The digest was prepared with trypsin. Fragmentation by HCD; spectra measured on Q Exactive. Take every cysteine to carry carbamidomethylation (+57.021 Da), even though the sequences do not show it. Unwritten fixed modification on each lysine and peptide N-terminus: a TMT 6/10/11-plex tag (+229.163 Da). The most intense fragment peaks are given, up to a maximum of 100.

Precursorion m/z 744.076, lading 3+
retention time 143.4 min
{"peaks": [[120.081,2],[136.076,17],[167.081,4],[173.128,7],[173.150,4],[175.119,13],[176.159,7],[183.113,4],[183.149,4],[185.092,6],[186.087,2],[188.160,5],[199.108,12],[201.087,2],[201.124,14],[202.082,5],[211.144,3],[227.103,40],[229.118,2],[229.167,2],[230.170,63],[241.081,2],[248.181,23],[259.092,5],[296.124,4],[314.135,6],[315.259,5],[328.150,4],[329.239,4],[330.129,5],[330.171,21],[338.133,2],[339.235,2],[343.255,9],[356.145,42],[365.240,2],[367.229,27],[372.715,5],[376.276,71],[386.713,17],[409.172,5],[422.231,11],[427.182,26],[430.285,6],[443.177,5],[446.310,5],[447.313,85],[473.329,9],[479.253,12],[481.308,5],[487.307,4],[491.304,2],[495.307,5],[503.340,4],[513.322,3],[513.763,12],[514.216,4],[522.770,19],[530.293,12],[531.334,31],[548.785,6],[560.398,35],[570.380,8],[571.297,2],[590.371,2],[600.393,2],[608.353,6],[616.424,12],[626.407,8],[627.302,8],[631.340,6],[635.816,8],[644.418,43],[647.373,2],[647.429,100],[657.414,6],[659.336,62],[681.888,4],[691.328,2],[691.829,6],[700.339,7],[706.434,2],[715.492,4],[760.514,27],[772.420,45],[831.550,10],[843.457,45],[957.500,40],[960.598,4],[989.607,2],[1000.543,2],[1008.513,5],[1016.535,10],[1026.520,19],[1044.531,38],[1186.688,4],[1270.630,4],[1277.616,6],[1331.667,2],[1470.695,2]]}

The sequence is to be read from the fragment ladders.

Precursor at m/z 744.076 and 3+, hence neutral mass 2229.206 Da.

y ions, from the C-terminus, starting at water plus a proton (19.018):
y1 376.276: +357.258 = K(+229.16)
y2 447.313: +71.037 = A
y3 560.398: +113.085 = L/I
y4 647.429: +87.031 = S
y5 760.514: +113.085 = L/I
y6 831.550: +71.036 = A
y7 960.598: +129.048 = E
y9 1186.688: +226.090 = a gap that fits E + P (order open)
Last y ion to whole peptide (MH+): 1043.53 = a gap, left open

b ions, from the N-terminus, starting at a proton (1.007):
b1 367.229: +366.222 = H with the terminal +229.16
b2 530.293: +163.064 = Y
b3 659.336: +129.043 = E
b4 772.420: +113.084 = L/I
b5 843.457: +71.037 = A
b6 957.500: +114.043 = N
b7 1044.531: +87.031 = S
b9 1270.630: +226.099 = a gap that fits E + P (order open)
b11 1470.695: +200.065 = a gap that fits A + E (order open)

What the steps support is HYELANS[gap 226.099]EALSLAK; they leave the rest open. L stands for leucine or isoleucine, which have the same mass.

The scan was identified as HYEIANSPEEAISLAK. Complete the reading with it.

The gap of 226.099 is PE, calculated 226.095.
Total: 2229.205 Da calculated, 2229.206 Da from the precursor.

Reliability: confident
Ion assignments:
imm Y: 136.08
internal SP-H2O: 167.08
internal IS-CO: 173.13
internal IS-H2O: 183.11
internal SP: 185.09
internal AN: 186.09
internal PE-CO: 199.11
internal EA: 201.09
internal IS: 201.12
internal NS: 202.08
internal PE: 227.10
cleaved tag: 230.17
internal EE-H2O: 241.08
internal EE: 259.09
internal SPE-H2O: 296.12
internal SPE: 314.14
internal EEA: 330.13
b3^2: 330.17
internal PEE-H2O: 338.13
a1: 339.24
internal PEE: 356.15
b1: 367.23
y1: 376.28
b4^2: 386.71
b5^2: 422.23
internal PEEA: 427.18
y2-NH3: 430.29
internal SPEE: 443.18
y2: 447.31
b6^2: 479.25
b7-H2O^2: 513.76
b7^2: 522.77
b2: 530.29
y3: 560.40
b8^2: 571.30
b9-NH3^2: 627.30
a3: 631.34
b9^2: 635.82
y4: 647.43
b3: 659.34
b10-H2O^2: 691.33
b10-NH3^2: 691.83
b10^2: 700.34
y5: 760.51
b4: 772.42
y6: 831.55
b5: 843.46
b6: 957.50
y7: 960.60
a7: 1016.54
b7-H2O: 1026.52
b7: 1044.53
y9: 1186.69
b9: 1270.63
b11: 1470.70